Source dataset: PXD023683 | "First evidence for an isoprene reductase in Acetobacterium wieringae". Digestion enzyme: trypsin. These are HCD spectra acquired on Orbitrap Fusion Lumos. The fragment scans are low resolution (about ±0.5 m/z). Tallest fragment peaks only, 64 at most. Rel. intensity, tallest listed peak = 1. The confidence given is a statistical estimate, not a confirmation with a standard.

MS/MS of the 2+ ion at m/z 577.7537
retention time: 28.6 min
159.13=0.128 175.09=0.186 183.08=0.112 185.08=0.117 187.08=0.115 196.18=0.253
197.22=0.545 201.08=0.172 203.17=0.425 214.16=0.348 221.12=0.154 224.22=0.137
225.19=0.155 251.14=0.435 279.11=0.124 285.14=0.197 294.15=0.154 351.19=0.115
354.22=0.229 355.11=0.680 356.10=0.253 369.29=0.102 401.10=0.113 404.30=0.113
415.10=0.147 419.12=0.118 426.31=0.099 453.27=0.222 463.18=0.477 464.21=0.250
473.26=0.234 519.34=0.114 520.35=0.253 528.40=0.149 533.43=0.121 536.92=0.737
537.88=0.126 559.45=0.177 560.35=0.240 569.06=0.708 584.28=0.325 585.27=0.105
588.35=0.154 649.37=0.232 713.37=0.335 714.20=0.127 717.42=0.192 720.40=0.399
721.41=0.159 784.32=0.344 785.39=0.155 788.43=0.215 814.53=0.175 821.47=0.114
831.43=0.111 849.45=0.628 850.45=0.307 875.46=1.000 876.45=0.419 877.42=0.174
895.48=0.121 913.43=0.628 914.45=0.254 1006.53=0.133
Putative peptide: QIEAEMM(+15.99)MR - uncertain, 60%; or QIEAEM(+15.99)MMR - outside chance, 30%; or QIEAEMMM(+15.99)R - outside chance, 10%
Same sequence; the site is what is uncertain.
Measured neutral mass: 1153.493 Da
Fragment annotation (top candidate):
175.09 → y1
214.16 → a2
224.22 → b2-H2O
225.19 → b2-NH3
354.22 → b3-NH3
453.27 → y3
569.06 → parent-H2O²⁺
584.28 → y4
585.27 → y4 isotope
713.37 → y5
714.20 → y5 isotope
784.32 → y6
785.39 → y6 isotope
831.43 → b7-H2O
849.45 → b7
850.45 → b7 isotope
913.43 → y7
914.45 → y7 isotope